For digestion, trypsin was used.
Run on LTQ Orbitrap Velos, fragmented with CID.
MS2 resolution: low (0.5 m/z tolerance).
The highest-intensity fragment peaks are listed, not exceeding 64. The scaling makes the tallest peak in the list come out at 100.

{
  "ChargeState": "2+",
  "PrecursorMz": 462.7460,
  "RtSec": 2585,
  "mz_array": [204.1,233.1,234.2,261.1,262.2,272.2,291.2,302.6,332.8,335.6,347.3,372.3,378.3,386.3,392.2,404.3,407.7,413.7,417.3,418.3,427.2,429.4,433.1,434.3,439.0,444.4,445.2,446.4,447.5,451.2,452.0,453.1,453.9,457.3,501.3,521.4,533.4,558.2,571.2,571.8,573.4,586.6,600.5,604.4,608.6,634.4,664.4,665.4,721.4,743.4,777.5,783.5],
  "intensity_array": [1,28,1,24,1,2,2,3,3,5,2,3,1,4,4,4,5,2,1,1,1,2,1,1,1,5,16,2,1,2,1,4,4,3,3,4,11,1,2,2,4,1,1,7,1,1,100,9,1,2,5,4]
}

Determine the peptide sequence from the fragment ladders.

The precursor, m/z 462.7460 with charge state 2+, has neutral mass 923.477 Da.

y series, read from the C-terminus, beginning at water plus a proton (19.018):
y? 291.2: +272.2 = an open gap
y? 404.3: +113.1 = L/I
y? 533.4: +129.1 = E
y? 664.4: +131.0 = M
y? 777.5: +113.1 = L/I
Between the last y ion and the whole peptide (MH+): 147.0 = F

b ladder from the N-terminus, baseline proton = 1.007:
b2 261.1: +260.1 = a gap consistent with E + M, or F + L/I, or L/I + M(+15.99), or P + Y
b3 392.2: +131.1 = M

Together the steps give FLMEL<272.2>, with each open stretch written as its mass. Leu and Ile weigh the same, so both are written L.

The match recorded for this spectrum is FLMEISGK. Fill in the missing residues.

Gap 272.2 -> SGK (272.148)
Total: 923.479 Da calculated, 923.477 Da from the precursor.

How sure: very high
Matched peaks:
ion	m/z
a2	233.1
b2	261.1
y3	291.2
y6^2	332.8
y4-H2O	386.3
b3	392.2
y4	404.3
y5	533.4
y6	664.4
y6 M+1	665.4
y7	777.5